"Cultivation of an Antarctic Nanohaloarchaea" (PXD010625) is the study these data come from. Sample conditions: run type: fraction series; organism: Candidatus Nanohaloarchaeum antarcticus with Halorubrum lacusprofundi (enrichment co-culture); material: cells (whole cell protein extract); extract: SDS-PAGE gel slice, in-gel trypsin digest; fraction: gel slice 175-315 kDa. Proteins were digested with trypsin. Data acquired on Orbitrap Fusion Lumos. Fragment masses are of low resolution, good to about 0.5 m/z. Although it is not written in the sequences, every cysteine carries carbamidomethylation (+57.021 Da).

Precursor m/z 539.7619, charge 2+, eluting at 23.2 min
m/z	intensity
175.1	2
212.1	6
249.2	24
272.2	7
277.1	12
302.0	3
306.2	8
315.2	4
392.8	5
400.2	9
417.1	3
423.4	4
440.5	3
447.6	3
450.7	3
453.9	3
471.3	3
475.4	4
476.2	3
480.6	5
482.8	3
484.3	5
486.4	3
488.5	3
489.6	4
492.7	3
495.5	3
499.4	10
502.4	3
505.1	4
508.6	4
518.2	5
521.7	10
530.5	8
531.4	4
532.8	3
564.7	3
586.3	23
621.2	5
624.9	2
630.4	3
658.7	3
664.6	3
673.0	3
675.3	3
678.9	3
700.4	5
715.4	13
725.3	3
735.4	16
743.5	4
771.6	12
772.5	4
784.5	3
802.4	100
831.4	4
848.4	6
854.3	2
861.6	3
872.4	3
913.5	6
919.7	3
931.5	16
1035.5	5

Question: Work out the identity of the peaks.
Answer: 175.1 = y1 | 272.2 = y2 | 400.2 = y3 | 499.4 = y4 | 586.3 = y5 | 715.4 = y6 | 802.4 = y7 | 931.5 = y8 | 277.1 = b2 | 784.5 = y7-H2O | 913.5 = y8-H2O | 249.2 = a2 | 530.5 = precursor-H2O(2+)

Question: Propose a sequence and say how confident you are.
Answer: FESESVQPR
Probability: 99%

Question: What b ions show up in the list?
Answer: b2.

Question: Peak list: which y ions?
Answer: y1, y2, y3, y4, y5, y6, y7 and y8.

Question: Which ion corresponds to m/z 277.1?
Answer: mz=277.1; ion=b2; description=the first 2 residues (FE), charge 1+

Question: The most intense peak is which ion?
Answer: The m/z 802.4 peak is y7, meaning the last 7 residues (SESVQPR), charge 1+.